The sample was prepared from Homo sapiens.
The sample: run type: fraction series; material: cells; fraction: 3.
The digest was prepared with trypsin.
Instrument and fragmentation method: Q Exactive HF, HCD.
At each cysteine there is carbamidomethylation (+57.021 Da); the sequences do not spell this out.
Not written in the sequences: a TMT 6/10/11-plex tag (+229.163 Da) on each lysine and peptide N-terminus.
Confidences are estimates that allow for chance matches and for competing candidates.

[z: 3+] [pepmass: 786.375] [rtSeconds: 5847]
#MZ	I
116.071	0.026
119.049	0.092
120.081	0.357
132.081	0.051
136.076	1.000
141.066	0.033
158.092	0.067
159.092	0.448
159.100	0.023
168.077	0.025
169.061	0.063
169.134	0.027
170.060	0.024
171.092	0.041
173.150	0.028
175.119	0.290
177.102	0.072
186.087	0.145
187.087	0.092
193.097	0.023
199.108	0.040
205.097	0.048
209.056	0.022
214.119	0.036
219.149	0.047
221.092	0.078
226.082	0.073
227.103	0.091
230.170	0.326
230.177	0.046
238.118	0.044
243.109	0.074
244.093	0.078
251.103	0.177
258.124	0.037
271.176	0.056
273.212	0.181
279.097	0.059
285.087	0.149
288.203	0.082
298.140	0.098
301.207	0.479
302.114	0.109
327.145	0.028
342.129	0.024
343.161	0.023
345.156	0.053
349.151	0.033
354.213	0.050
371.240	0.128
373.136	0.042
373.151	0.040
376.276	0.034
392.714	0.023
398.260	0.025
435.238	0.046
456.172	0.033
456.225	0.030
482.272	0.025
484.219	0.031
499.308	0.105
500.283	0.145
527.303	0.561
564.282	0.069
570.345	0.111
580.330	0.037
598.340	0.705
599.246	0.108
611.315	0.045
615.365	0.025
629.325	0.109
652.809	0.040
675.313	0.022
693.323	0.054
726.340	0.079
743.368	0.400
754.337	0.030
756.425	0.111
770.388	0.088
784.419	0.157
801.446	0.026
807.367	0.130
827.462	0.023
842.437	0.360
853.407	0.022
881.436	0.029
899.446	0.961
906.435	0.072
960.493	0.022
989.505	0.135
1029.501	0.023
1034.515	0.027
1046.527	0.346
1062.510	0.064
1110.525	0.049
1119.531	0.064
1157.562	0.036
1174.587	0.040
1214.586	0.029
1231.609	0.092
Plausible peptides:
* APEAWDYGQGFVNEEM[+15.9949]IR 0.99
Bond coverage: 16 of 17; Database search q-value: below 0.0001; From protein: NADH-cytochrome b5 reductase 3 (CYB5R3, P00387); Residues: 242-259
Peak annotations: {"F immonium": 120.081, "Y immonium": 136.076, "y1-NH3": 158.092, "W immonium": 159.092, "y1": 175.119, "GF-CO internal": 177.102, "GQ internal": 186.087, "YG-CO internal": 193.097, "PE-CO internal": 199.108, "GF internal": 205.097, "VN internal": 214.119, "YG internal": 221.092, "NE-H2O internal": 226.082, "PE internal": 227.103, "intact tag": 230.170, "GQG internal": 243.109, "NE internal": 244.093, "DY-CO internal": 251.103, "AW internal": 258.124, "y2-NH3": 271.176, "a1": 273.212, "DY internal": 279.097, "y2": 288.203, "PEA internal": 298.140, "b1": 301.207, "WD internal": 302.114, "VNE internal": 343.161, "YGQ internal": 349.151, "y3-CH4SO": 371.240, "NEE internal": 373.136, "AWD internal": 373.151, "b2": 398.260, "y3": 435.238, "PEAW internal": 484.219, "a3": 499.308, "y4-CH4SO": 500.283, "b3": 527.303, "y4": 564.282, "a4": 570.345, "b4-H2O": 580.330, "b4": 598.340, "PEAWD internal": 599.246, "y5-CH4SO": 629.325, "y5-H2O": 675.313, "y5": 693.323, "y6-CH4SO": 743.368, "a5": 756.425, "b5": 784.419, "y6": 807.367, "y7-CH4SO": 842.437, "b6-H2O": 881.436, "b6": 899.446, "y7": 906.435, "y8-CH4SO": 989.505, "a7": 1034.515, "y9-CH4SO": 1046.527, "b7": 1062.510, "y9": 1110.525, "b8": 1119.531, "y10-CH4SO": 1174.587, "y11-CH4SO": 1231.609}